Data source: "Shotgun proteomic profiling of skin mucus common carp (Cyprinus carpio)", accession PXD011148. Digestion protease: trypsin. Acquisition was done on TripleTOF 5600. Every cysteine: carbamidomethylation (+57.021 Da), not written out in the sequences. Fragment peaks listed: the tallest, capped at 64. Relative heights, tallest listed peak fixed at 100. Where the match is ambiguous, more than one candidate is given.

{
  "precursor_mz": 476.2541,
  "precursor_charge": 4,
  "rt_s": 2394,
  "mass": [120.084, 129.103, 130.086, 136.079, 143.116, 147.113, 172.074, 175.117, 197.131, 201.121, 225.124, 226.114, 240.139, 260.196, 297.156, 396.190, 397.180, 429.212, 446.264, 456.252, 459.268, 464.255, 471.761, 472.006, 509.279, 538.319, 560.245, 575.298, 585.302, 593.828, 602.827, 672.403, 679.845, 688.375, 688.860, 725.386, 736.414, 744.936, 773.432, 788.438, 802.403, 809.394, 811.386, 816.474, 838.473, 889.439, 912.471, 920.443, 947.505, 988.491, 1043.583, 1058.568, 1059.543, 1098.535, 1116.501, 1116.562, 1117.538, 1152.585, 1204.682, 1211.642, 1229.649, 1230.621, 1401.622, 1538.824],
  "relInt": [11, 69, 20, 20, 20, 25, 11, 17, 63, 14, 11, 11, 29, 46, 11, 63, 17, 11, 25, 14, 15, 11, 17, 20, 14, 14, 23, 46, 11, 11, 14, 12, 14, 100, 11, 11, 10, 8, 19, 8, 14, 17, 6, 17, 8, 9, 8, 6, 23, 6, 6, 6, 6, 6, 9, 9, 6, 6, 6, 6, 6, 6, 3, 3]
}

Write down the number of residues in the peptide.
17 amino acid residues.

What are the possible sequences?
{"QLDGLGNEKMKLEGELK": 0.99}

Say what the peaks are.
129.103 → y1-18
130.086 → y1-17
147.113 → y1
225.124 → b2-17
260.196 → y2
396.190 → b4-18
446.264 → y4
471.761 → prec-18^4+
472.006 → prec-17^4+
509.279 → b5-18
538.319 → y9^2+
575.298 → y5
593.828 → y10-18^2+
602.827 → y10^2+
679.845 → y12-17^2+
688.375 → y6
773.432 → y14^2+
809.394 → b8-18
816.474 → y7
947.505 → y8
1204.682 → y10

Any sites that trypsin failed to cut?
2; cleavage was missed after K9 and K11.

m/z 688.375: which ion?
What appears at m/z 688.375 is y6, namely the last 6 residues (LEGELK), charge 1+.

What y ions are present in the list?
y1, y2, y4, y5, y6, y7, y8, y9, y10 and y14.